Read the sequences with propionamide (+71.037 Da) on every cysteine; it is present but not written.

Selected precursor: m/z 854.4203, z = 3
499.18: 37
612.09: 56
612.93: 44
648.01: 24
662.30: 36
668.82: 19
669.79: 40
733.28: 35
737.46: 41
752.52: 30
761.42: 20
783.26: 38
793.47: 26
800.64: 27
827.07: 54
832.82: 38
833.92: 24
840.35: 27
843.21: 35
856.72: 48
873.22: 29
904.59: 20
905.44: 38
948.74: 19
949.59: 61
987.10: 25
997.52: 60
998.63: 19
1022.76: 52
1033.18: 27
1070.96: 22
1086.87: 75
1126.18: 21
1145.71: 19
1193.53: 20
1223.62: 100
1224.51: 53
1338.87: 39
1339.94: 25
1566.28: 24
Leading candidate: FNQQFSPTFKLPEPYFGETGAR
Estimated probability: 99%
Monoisotopic mass: 2560.2387 Da | Mass error: +0.2 ppm | Matched intensity: 46% | Backbone bonds with an ion: 8 of 21 | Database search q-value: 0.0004 | Organism: Eubacterium maltosivorans | Measured neutral mass: 2560.239 Da | Order not fixed by the main ion series: F1-Q3, F5-S6, P7-F9, P12-E13, P14-Y15, F16-R22
Peak assignments:
499.18: 37 unknown
612.09: 56 unknown
612.93: 44 unknown
648.01: 24 unknown
662.30: 36 unknown
668.82: 19 y12++
669.79: 40 b11++
733.28: 35 y13++
737.46: 41 y7
752.52: 30 b6
761.42: 20 unknown
783.26: 38 b13++
793.47: 26 unknown
800.64: 27 unknown
827.07: 54 unknown
832.82: 38 unknown
833.92: 24 unknown
840.35: 27 unknown
843.21: 35 unknown
856.72: 48 unknown
873.22: 29 unknown
904.59: 20 unknown
905.44: 38 y16++
948.74: 19 unknown
949.59: 61 unknown
987.10: 25 unknown
997.52: 60 y9
998.63: 19 y9 iso1
1022.76: 52 y18++
1033.18: 27 unknown
1070.96: 22 unknown
1086.87: 75 y19++
1126.18: 21 unknown
1145.71: 19 unknown
1193.53: 20 unknown
1223.62: 100 y11
1224.51: 53 y11 iso1
1338.87: 39 b11
1339.94: 25 b11 iso1
1566.28: 24 unknown

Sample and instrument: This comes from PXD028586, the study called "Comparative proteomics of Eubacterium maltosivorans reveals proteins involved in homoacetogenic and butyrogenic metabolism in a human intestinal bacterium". In terms of species, the sample is from Eubacterium maltosivorans. Protein digestion was performed with trypsin. The spectra come from LTQ Orbitrap, and fragmentation was by CID. MS2 resolution: low (0.5 m/z tolerance).